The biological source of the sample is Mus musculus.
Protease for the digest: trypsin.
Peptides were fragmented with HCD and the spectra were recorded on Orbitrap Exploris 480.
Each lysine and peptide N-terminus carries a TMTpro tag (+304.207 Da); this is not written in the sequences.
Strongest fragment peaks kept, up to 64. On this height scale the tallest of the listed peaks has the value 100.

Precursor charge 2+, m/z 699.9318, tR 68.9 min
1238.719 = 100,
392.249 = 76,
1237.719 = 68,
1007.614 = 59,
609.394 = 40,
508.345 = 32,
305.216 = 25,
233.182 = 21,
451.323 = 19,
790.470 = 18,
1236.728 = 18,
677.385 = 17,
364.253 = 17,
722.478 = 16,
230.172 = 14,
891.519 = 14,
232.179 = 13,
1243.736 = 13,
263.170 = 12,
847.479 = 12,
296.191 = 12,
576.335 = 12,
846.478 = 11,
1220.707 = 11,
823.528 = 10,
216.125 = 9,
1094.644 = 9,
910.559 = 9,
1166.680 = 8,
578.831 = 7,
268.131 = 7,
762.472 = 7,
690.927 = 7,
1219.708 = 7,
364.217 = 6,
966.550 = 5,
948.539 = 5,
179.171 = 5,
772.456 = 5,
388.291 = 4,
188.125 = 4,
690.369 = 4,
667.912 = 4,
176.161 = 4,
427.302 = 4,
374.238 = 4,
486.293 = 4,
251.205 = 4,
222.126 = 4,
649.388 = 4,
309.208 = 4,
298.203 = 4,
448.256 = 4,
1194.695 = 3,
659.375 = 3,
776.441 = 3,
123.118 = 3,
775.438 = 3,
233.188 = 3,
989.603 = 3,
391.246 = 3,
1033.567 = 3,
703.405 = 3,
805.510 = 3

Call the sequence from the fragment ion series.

Precursor m/z 699.9318 at 2+ works out to 1397.849 Da neutral mass.

We read the y series from the C-terminus, starting from water plus a proton (19.018):
y1 451.323: +432.305 = K(+304.21)
y2 508.345: +57.022 = G
y3 609.394: +101.049 = T
y4 722.478: +113.084 = L/I
y5 823.528: +101.050 = T
y6 910.559: +87.031 = S
y7 1007.614: +97.055 = P
Subtracting the last y ion from MH+: 391.24 = S with the terminal +304.21

b series, read from the N-terminus, starting from a proton (1.007):
b1 392.249: +391.242 = S with the terminal +304.21
b3 576.335: +184.086 = a gap (could be P + S, in either order)
b4 677.385: +101.050 = T
b5 790.470: +113.085 = L/I
b6 891.519: +101.049 = T
b7 948.539: +57.020 = G
Final b -> MH+ less water: 432.31 = K(+304.21)

The matched sequence, SPSTLTGK, has a theoretical mass of 1397.838 Da. The steps do not tell L from I, so the letters chosen there are not shown by the ladders.

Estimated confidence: very high, 99%
Explained peaks:
ion	m/z
b(1)	392.25
y(7)	1007.61
y(3)	609.39
y(2)	508.35
intact tag	305.22
y(1)	451.32
b(5)	790.47
b(4)	677.39
a(1)	364.25
y(4)	722.48
b(6)	891.52
b(3)	576.34
y(5)	823.53
y(6)	910.56
a(5)	762.47
parent-H2O²⁺	690.93
b(7)	948.54
b(5)-H2O	772.46
a(4)	649.39
b(4)-H2O	659.38
y(7)-H2O	989.60
y(5)-H2O	805.51